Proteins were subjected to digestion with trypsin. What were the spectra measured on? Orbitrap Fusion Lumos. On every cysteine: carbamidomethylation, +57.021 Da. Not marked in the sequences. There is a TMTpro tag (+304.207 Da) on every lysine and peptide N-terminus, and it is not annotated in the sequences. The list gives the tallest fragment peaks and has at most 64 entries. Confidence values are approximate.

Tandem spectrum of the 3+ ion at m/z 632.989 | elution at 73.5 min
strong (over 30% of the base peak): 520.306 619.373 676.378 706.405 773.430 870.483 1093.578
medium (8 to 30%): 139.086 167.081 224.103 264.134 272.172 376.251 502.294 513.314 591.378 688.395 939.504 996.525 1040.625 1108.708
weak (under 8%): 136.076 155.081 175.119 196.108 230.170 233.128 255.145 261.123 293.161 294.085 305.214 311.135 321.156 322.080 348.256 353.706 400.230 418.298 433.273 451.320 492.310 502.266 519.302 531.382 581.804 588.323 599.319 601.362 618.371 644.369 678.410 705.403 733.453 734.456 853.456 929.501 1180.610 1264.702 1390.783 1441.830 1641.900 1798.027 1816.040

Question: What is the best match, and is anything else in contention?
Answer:
1. AGSVSPGS[Phospho]PPYLQPR 99%

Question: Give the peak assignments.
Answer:
- imm(Y), 136.076
- PG internal, 155.081
- y_1, 175.119
- PY-CO internal, 233.128
- y_2-NH3, 255.145
- PY internal, 261.123
- y_2, 272.172
- tag ion, 305.214
- PGS[Phospho] internal, 322.080
- a_1, 348.256
- b_1, 376.251
- y_3, 400.230
- b_2, 433.273
- a_3, 492.310
- PYLQ internal, 502.266
- b_3-H2O, 502.294
- y_4, 513.314
- b_3, 520.306
- a_4, 591.378
- PPYLQ internal, 599.319
- b_4-H2O, 601.362
- b_4, 619.373
- y_5, 676.378
- a_5, 678.410
- b_5-H2O, 688.395
- b_5, 706.405
- y_6, 773.430
- y_7-NH3, 853.456
- y_7, 870.483
- b_8-H3PO4, 929.501
- y_8-H3PO4, 939.504
- y_9-H3PO4, 996.525
- y_10-H3PO4, 1093.578
- y_11-H3PO4, 1180.610

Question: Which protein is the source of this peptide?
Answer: Tensin-2 (Tns2, Q8CGB6), residues 828 to 842.

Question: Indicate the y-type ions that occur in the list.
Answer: y1, y2, y3, y4, y5, y6 and y7.